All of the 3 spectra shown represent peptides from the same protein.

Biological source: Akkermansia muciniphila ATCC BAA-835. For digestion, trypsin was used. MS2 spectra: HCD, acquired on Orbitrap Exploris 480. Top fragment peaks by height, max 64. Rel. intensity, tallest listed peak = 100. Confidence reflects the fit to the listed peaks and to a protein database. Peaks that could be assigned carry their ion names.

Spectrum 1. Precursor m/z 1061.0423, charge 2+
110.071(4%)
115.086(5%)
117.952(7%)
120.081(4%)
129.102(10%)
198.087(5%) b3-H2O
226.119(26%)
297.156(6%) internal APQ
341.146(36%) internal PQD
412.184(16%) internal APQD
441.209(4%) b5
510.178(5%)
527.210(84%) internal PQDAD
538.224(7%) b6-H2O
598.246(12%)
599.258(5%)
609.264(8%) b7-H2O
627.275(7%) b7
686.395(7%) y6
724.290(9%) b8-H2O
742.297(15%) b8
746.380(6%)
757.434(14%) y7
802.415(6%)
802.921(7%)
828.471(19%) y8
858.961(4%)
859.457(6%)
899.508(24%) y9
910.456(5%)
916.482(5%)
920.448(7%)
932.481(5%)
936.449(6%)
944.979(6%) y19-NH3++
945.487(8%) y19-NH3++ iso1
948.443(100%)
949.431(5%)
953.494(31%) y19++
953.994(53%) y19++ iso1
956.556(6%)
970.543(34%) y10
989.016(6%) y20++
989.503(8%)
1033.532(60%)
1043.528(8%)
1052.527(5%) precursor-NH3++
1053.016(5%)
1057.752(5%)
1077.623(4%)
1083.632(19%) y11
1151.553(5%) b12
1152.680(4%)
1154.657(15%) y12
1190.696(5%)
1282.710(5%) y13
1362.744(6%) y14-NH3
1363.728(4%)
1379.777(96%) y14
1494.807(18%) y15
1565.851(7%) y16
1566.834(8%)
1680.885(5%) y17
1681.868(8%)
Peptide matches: {"GSAPQDADPQALAAAARNIING": 0.99}

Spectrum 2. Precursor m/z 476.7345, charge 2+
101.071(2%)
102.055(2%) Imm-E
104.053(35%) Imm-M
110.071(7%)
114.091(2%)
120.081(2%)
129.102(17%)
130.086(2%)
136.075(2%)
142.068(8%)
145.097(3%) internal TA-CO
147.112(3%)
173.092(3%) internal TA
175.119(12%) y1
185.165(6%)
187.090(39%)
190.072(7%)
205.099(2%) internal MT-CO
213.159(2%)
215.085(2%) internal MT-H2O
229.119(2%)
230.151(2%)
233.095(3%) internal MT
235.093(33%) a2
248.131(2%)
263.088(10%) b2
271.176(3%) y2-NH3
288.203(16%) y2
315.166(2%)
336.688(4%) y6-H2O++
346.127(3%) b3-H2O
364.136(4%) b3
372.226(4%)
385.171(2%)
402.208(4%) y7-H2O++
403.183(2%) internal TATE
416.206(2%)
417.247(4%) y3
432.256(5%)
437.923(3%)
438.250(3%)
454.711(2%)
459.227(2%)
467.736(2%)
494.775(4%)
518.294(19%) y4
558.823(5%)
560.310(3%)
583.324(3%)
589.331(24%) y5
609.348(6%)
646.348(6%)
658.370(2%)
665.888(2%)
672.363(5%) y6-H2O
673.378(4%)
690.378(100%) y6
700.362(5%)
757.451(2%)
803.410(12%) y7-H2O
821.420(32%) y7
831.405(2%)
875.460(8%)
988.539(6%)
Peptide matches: {"MMTATEIR": 0.99}
Apparently also in the isolation window: VLTKLSDLQKER, charge 3, m/z 477.28; its peaks: b2 213.159, y3 432.256, b7 757.451, y7 875.460, y8 988.539

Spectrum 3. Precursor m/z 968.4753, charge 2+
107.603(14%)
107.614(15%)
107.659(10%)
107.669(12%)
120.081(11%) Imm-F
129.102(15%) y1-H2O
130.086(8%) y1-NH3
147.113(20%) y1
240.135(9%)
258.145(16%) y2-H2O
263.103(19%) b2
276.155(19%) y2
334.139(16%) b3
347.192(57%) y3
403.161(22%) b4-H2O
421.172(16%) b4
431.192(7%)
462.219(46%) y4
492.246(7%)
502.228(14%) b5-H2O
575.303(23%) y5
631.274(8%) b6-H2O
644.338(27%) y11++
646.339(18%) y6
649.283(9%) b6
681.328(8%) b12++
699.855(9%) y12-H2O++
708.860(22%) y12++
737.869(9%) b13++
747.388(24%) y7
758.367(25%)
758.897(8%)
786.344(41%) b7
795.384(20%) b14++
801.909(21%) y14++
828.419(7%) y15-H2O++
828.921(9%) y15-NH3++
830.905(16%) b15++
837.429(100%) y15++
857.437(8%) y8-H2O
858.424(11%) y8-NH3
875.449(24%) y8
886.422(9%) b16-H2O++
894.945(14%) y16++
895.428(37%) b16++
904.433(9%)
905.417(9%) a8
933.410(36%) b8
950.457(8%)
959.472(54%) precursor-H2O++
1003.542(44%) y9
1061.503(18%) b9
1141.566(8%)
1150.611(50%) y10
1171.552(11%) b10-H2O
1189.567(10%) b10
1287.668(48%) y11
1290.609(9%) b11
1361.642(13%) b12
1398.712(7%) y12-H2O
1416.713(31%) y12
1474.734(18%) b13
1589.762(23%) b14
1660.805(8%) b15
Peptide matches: {"FDASVEHFKQTALDAEK": 0.99}

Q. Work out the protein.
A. Alanine--tRNA ligase (alaS, B2UKT4).

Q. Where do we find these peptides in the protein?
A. MMTATEIR (1-8), FDASVEHFKQTALDAEK (798-814), GSAPQDADPQALAAAARNIING (921-942).

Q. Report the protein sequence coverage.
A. 47 of its 942 residues (5%).